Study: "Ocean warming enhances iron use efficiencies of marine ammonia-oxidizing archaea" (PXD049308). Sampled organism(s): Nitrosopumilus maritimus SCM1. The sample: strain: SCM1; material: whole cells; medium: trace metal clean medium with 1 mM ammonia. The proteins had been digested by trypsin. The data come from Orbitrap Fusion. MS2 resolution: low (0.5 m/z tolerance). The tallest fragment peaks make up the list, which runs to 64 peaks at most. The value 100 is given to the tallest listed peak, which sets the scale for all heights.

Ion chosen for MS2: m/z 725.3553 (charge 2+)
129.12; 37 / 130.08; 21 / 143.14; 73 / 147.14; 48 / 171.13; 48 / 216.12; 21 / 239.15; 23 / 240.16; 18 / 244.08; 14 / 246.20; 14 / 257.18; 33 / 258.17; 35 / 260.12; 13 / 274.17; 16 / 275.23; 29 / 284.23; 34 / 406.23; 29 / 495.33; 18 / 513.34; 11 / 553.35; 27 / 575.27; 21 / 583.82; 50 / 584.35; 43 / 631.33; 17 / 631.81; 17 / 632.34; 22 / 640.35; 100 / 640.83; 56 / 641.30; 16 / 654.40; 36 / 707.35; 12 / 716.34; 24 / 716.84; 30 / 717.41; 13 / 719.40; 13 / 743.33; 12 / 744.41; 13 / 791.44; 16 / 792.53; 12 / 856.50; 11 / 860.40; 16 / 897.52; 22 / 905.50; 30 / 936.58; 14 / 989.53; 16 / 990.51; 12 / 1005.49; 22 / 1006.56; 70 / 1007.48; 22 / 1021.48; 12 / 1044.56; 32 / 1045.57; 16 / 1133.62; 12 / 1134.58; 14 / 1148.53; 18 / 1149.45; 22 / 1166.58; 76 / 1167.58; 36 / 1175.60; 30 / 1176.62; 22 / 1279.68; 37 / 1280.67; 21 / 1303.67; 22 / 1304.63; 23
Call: GILC[+57.0215]TNHTFMQK
Confidence: 99%
Next best: nothing close
Monoisotopic mass: 1448.6904 Da
Matched intensity: 65%
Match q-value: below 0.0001
Protein match: Putative [LysW]-L-2-aminoadipate/[LysW]-L-glutamate phosphate reductase (lysY, A9A1K6)
Protein's organism: Nitrosopumilus maritimus
Observed mass: 1448.696 Da
Matched peaks: 129.12 = y(1)-H2O, 143.14 = a(2), 147.14 = y(1), 171.13 = b(2), 257.18 = y(2)-H2O, 258.17 = y(2)-NH3, 275.23 = y(2), 284.23 = b(3), 406.23 = y(3), 553.35 = y(4), 583.82 = y(9)²⁺, 640.35 = y(10)²⁺, 654.40 = y(5), 716.84 = precursor-H2O²⁺, 791.44 = y(6), 897.52 = b(8), 905.50 = y(7), 989.53 = y(8)-NH3, 990.51 = y(8)-NH3 iso1, 1006.56 = y(8), 1007.48 = y(8) iso1, 1044.56 = b(9), 1045.57 = b(9) iso1, 1148.53 = y(9)-H2O, 1166.58 = y(9), 1167.58 = y(9) iso1, 1175.60 = b(10), 1176.62 = b(10) iso1, 1279.68 = y(10), 1280.67 = y(10) iso1, 1303.67 = b(11)